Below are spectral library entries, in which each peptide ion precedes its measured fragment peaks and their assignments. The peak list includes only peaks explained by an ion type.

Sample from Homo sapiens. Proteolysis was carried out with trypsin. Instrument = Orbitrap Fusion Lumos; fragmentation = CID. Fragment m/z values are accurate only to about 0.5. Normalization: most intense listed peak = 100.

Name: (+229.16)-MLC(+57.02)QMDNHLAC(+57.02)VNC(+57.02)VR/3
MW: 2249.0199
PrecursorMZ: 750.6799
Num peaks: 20
474.39 6 b2
548.26 13 y4
549.33 4 y4 M+1
565.20 16 y9^2+
630.60 100 b8^2+
634.39 4 b3
647.29 13 y5
687.15 45 b9^2+
722.84 22 b10^2+
762.46 5 b4
807.37 30 y6
808.40 19 y6 M+1
878.43 81 y7
879.44 58 y7 M+1
991.52 29 y8
992.54 21 y8 M+1
1008.49 25 b6
1009.45 17 b6 M+1
1038.78 10 b15^2+
1122.47 14 b7
Estimated confidence: 99%

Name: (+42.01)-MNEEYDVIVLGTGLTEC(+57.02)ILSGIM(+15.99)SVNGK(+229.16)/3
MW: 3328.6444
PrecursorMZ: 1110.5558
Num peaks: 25
376.26 27 y1
433.31 21 y2
546.24 14 b4
547.35 21 y3
709.39 24 b5
923.45 42 b7
934.26 40 y15^2+
962.98 100 y16^2+
1036.45 44 b8
1037.40 25 b8 M+1
1041.40 85 y18^2+
1088.23 21 b19-H2O^2+
1135.57 81 b9
1148.04 54 y20^2+
1233.80 34 y10-NH3
1248.68 88 b10
1249.77 55 b10 M+1
1287.80 16 b11-H2O
1290.33 24 b23-H2O^2+
1305.81 45 b11
1383.32 62 b25-H2O^2+
1406.82 48 b12
1407.79 16 b12 M+1
1445.79 18 b13-H2O
1446.65 16 b13-H2O M+1
Estimated confidence: 98%